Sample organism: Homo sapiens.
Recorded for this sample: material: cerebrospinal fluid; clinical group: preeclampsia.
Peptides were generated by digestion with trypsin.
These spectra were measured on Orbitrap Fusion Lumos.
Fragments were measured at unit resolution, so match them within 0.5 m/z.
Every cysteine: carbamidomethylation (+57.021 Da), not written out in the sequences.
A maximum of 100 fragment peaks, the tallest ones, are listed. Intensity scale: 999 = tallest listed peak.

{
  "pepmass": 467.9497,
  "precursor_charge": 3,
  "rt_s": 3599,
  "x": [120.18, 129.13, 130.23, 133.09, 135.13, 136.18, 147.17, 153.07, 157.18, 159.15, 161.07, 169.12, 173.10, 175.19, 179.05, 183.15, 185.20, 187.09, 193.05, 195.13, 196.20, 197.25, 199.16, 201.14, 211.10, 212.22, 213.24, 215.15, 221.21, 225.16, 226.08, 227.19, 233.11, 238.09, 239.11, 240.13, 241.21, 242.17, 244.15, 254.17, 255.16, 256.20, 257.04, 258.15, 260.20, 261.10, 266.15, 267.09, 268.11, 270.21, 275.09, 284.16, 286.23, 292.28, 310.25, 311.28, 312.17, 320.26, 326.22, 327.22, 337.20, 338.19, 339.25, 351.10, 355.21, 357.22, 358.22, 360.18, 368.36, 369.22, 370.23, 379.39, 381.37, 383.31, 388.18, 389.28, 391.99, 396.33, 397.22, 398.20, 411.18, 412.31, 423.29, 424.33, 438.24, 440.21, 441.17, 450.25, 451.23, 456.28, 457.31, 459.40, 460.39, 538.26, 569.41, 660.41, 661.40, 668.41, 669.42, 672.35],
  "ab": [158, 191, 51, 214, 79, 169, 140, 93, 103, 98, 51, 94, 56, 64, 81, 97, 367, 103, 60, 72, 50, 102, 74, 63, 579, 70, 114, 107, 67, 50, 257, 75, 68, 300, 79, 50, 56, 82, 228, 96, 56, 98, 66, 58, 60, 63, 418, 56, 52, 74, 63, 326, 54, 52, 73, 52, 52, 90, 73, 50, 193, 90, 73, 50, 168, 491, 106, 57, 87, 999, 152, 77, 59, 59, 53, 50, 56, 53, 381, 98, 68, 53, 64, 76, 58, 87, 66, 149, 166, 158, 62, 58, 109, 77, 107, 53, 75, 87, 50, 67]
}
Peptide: SSLSVPYVIVPLK
P(correct): 0.90
Alternatives: KDLGPKPALIGHR 0.05
Mods: none
Elemental formula: C67H112N14O18
Precursor error: -0.5 ppm
Share of listed intensity explained: 14%
Cleavages seen: 6 of 12
Neutral mass: 1400.827 Da
Order taken from the database: L3-Y7, P11-L12
Annotated peaks (best match):
- 357.22: y3
- 129.13: y1-H2O
- 136.18: imm Y
- 456.28: y4
- 147.17: y1
- 569.41: y5
- 358.22: y3 isotope
- 668.41: y6
- 242.17: y2-H2O
- 175.19: b2
- 457.31: y4 isotope
- 669.42: y6 isotope